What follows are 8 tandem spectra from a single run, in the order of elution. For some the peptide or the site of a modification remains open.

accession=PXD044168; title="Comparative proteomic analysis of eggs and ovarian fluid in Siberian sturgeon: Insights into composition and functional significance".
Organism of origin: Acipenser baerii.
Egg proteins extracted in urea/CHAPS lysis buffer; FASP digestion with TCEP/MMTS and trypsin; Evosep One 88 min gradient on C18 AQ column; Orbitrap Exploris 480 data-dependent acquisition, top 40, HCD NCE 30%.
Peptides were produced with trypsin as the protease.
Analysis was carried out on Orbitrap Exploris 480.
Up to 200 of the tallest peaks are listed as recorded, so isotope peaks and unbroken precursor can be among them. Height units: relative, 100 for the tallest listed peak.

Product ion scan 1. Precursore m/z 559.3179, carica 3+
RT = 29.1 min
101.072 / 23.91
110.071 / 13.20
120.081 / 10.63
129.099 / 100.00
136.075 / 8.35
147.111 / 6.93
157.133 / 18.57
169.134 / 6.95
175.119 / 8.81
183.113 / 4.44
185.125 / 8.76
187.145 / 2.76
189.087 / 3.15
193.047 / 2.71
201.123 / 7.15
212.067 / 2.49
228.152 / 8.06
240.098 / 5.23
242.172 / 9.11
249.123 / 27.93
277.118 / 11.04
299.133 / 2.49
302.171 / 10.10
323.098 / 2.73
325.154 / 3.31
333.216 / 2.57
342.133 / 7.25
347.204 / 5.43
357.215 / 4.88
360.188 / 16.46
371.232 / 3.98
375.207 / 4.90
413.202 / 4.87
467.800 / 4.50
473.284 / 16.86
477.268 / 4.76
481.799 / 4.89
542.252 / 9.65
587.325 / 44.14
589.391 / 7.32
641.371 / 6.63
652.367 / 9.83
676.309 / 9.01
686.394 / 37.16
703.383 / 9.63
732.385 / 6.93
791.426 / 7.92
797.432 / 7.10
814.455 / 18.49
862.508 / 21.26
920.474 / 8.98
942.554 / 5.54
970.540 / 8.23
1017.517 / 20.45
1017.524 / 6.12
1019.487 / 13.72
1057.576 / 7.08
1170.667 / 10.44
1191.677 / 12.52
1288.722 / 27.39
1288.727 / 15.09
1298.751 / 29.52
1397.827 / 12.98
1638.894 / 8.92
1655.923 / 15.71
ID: EFVKLDKQVNLQGR via the M+2 peak
Certainty: secure, 99%
Modified residues: none
Peak identities: 587.33 -> y5, 686.39 -> y6, 1298.75 -> y11, 249.12 -> a2, 101.07 -> imm Q, 814.46 -> y7, 473.28 -> y4, 1397.83 -> y12, 277.12 -> b2, 120.08 -> imm F, 1170.67 -> y10, 175.12 -> y1, 970.54 -> b8-H2O, 797.43 -> y7-NH3, 1057.58 -> y9, 732.39 -> b6, 641.37 -> y11-NH3^2+, 942.55 -> y8, 357.22 -> int. KLD

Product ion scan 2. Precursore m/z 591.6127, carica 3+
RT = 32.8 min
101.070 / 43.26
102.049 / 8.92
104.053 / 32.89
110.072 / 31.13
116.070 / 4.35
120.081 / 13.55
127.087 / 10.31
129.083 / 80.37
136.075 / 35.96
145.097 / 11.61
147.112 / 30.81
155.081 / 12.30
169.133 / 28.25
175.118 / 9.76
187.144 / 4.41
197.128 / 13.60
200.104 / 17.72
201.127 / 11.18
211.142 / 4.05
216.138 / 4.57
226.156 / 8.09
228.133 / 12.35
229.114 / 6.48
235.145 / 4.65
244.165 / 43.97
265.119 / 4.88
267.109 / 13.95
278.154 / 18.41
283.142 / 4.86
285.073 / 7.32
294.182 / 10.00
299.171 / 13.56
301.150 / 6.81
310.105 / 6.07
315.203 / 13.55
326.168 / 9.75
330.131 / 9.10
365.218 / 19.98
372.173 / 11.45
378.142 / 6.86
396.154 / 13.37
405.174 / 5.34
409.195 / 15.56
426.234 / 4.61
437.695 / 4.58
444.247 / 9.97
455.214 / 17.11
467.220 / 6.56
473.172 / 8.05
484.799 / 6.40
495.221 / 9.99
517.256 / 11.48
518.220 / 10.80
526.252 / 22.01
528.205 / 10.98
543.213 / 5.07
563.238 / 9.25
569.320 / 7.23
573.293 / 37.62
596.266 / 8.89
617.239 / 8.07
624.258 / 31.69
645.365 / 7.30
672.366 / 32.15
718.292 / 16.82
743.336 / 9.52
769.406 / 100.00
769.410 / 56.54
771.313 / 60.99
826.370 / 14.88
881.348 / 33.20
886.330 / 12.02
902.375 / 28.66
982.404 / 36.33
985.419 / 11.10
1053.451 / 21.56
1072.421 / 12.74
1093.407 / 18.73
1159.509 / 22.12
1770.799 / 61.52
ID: VEEHEFMTPVEEAPK via the M+1 peak
Certainty: secure, 99%
Modified residues: none; Protein match: Rho GDP-dissociation inhibitor 2-like isoform X1 (ARHGDIB, A0AAD8G6F1); Position in protein: 172-186
Peak identities: 769.41 -> y7, 244.17 -> y2, 573.29 -> y5, 104.05 -> imm M, 672.37 -> y6, 624.26 -> b5, 110.07 -> imm H, 147.11 -> y1, 902.38 -> b7, 526.25 -> int. PVEEA, 455.21 -> int. PVEE, 120.08 -> imm F, 315.20 -> y3, 396.15 -> int. EEH, 201.13 -> a2, 985.42 -> b8-H2O, 495.22 -> b4, 444.25 -> y4, 330.13 -> int. EEA, 596.27 -> a5, 226.16 -> y2-H2O, 378.14 -> int. EEH-H2O, 229.11 -> b2, 426.23 -> y4-H2O

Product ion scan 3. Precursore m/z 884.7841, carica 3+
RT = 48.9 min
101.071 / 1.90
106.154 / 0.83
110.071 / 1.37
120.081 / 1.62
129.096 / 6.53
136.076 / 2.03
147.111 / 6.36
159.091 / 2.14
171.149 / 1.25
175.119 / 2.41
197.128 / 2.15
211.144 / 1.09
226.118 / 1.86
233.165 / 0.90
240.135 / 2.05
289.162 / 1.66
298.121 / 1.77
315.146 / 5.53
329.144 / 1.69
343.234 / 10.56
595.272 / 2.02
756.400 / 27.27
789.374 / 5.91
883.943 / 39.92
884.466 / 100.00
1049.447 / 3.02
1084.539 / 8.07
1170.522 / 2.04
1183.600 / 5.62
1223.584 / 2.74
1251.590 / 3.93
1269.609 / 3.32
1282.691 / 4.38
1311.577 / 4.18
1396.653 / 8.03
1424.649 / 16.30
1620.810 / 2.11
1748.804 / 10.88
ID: EKPQEADGIDSVVVVDNVPQVGAER via the M+2 peak
Certainty: probable, 90%
Modified residues: none
Peak identities: 756.40 -> y7, 1084.54 -> y10, 1183.60 -> y11, 1282.69 -> y12, 1251.59 -> b12-H2O, 1269.61 -> b12, 175.12 -> y1, 240.14 -> b2-H2O, 1170.52 -> b11, 595.27 -> b5-NH3, 101.07 -> imm Q, 329.14 -> int. QEA

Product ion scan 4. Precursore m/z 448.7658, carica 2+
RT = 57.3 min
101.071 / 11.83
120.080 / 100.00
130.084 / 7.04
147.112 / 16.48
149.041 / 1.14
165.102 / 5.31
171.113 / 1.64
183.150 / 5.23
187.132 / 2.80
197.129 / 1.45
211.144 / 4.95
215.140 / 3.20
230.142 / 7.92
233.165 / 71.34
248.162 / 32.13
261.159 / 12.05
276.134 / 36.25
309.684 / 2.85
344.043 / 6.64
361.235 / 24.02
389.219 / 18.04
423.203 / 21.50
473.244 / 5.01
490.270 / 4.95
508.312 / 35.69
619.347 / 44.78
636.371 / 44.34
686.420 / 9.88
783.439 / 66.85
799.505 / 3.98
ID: LFQFLTK
Certainty: secure, 98%
Modified residues: none; Precursor mass error: +0.3 ppm; Protein match: D-dopachrome decarboxylase (ddt-a, A0AAD8CT70); Position in protein: 81-87
Peak identities: 120.08 -> imm F, 233.17 -> a2, 783.44 -> y6, 619.35 -> y5-NH3, 636.37 -> y5, 276.13 -> int. FQ, 508.31 -> y4, 248.16 -> y2, 423.20 -> int. FQF, 389.22 -> b3, 147.11 -> y1, 261.16 -> b2, 101.07 -> imm Q, 215.14 -> int. LT, 309.68 -> y5-H2O^2+, 197.13 -> int. LT-H2O

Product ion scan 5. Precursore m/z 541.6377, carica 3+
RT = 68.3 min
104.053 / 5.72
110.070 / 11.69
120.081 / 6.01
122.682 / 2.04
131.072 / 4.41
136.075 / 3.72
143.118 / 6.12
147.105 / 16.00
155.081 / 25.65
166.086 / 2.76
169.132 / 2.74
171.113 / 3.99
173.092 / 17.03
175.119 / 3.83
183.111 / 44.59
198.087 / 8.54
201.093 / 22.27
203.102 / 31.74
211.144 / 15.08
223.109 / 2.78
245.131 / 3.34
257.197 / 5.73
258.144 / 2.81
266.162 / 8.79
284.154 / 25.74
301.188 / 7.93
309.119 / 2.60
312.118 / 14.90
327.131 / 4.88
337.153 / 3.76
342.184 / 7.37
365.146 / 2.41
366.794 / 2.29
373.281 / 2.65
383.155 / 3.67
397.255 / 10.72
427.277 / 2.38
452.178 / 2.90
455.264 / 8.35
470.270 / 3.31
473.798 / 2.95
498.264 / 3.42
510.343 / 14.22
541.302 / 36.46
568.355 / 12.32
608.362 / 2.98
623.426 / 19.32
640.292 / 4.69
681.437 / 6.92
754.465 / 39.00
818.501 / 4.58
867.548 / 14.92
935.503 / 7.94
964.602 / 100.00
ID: EAEASGLPLMIIIHK via the M+1 peak
Certainty: probable, 90%
Modified residues: none
Peak identities: 964.60 -> y8, 754.47 -> y6, 541.30 -> parent^3+, 623.43 -> y5, 173.09 -> a2, 211.14 -> int. LP, 867.55 -> y7, 312.12 -> b3-H2O, 510.34 -> y4, 568.36 -> int. PLMII, 110.07 -> imm H, 397.26 -> y3, 266.16 -> y2-H2O, 342.18 -> int. PLM, 681.44 -> int. PLMIII, 143.12 -> int. GL-CO, 104.05 -> imm M, 640.29 -> b7-H2O, 171.11 -> int. GL, 383.16 -> b4-H2O, 245.13 -> int. LM, 258.14 -> int. SGL

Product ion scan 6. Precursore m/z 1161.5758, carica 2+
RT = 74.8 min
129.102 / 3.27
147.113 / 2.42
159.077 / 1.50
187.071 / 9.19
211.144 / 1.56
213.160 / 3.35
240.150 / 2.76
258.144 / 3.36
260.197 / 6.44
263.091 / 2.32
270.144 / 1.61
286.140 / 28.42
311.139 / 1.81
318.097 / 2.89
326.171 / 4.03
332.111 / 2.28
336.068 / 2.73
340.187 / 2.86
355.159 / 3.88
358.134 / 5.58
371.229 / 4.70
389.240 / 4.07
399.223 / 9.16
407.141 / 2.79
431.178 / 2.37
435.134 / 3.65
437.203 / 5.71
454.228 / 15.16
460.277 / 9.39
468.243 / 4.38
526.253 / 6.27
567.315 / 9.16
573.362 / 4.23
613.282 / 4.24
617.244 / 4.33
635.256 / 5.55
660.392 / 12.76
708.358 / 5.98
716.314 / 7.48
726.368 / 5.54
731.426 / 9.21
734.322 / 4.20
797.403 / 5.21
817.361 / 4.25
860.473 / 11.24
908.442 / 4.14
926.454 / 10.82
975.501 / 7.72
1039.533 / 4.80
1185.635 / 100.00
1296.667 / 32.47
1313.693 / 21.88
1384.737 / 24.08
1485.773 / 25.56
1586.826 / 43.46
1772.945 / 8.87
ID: GEVLC(+45.99)SVTTAQPLDEASLAELK via the M+2 peak
Certainty: secure, 99%
Modified residues: methylthio (MMTS) blocking on C5
Peak identities: 1185.64 -> y11, 1586.83 -> y15, 1296.67 -> y12-NH3, 286.14 -> b3, 1485.77 -> y14, 1384.74 -> y13, 1313.69 -> y12, 454.23 -> int. QPLD, 660.39 -> y6, 860.47 -> y8, 460.28 -> y4, 731.43 -> y7, 187.07 -> b2, 399.22 -> b4, 975.50 -> y9, 716.31 -> b7-H2O, 260.20 -> y2, 526.25 -> int. PLDEA, 635.26 -> b6, 371.23 -> y3-H2O, 617.24 -> b6-H2O, 817.36 -> b8-H2O, 613.28 -> int. PLDEAS, 573.36 -> y5, 734.32 -> b7, 389.24 -> y3, 326.17 -> int. PLD, 258.14 -> a3, 213.16 -> int. VL, 129.10 -> y1-H2O, 147.11 -> y1, 263.09 -> int. LC(+45.99), 211.14 -> int. PL, 159.08 -> a2

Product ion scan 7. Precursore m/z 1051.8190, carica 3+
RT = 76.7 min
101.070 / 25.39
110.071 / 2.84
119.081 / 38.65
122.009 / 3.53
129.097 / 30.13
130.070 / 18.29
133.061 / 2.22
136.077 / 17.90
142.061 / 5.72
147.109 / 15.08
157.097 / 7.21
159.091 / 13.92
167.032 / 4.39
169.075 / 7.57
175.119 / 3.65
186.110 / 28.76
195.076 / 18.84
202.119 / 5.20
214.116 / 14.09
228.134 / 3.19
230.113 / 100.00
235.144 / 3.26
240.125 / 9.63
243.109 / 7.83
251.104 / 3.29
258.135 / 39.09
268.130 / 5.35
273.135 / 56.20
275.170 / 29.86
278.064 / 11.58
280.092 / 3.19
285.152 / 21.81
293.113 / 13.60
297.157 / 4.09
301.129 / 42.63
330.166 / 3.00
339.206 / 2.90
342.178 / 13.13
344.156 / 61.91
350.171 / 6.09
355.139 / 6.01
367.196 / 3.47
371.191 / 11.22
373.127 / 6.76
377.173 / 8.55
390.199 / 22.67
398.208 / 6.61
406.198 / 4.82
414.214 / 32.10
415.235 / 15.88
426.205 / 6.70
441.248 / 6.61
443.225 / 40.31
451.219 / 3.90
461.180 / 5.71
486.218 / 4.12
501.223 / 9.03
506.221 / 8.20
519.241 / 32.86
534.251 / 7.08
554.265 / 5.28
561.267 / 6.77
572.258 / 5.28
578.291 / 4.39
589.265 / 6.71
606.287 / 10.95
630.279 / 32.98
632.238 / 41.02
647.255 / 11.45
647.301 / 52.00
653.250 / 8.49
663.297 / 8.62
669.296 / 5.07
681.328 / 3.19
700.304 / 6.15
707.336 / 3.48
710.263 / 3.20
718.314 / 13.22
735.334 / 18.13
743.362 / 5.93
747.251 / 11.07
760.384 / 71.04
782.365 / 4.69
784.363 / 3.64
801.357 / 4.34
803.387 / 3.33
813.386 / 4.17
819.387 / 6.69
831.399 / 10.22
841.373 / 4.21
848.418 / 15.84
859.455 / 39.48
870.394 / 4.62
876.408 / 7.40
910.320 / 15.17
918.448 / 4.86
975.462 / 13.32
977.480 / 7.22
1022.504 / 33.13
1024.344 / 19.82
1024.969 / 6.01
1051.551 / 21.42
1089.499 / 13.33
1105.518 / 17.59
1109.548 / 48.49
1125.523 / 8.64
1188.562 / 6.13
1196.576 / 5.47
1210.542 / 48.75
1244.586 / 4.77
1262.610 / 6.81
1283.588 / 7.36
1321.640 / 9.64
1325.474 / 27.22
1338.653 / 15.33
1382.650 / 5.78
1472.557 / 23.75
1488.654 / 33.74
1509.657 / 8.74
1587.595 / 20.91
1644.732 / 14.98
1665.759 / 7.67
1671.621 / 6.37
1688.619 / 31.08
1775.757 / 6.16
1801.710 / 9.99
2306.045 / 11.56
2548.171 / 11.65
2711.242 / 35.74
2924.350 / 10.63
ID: unknown

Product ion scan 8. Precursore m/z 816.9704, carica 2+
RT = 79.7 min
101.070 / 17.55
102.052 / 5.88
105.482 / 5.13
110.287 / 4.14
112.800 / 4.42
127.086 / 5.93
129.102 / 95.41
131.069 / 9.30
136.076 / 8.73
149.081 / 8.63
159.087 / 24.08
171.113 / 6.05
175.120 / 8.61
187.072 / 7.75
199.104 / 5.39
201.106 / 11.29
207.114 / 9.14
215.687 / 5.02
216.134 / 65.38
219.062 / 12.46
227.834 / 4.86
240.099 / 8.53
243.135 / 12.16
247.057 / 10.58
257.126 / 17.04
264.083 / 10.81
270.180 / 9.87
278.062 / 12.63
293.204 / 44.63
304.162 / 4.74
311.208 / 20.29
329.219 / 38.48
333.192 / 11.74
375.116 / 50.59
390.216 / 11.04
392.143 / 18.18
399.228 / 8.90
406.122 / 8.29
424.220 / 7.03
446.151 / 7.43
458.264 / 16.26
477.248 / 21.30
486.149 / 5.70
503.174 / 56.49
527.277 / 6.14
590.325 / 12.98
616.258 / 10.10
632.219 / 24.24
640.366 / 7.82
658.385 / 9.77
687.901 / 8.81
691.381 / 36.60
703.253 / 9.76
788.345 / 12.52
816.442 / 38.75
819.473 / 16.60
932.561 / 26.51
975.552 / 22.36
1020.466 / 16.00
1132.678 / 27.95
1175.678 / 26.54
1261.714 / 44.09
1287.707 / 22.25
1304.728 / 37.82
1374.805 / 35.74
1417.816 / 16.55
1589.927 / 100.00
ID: SKIESILK(+43.01)TLSGWK
Certainty: uncertain, 50%
Peak identities: 129.10 -> y1-H2O, 216.13 -> b2, 329.22 -> b3, 1304.73 -> y11, 691.38 -> y6, 1175.68 -> y10, 975.55 -> y8, 1287.71 -> y11-NH3, 477.25 -> y4, 311.21 -> b3-H2O, 1417.82 -> y12, 458.26 -> b4, 590.33 -> y5, 333.19 -> y2, 390.22 -> y3, 658.39 -> b6, 640.37 -> b6-H2O, 527.28 -> b5-H2O, 199.10 -> b2-NH3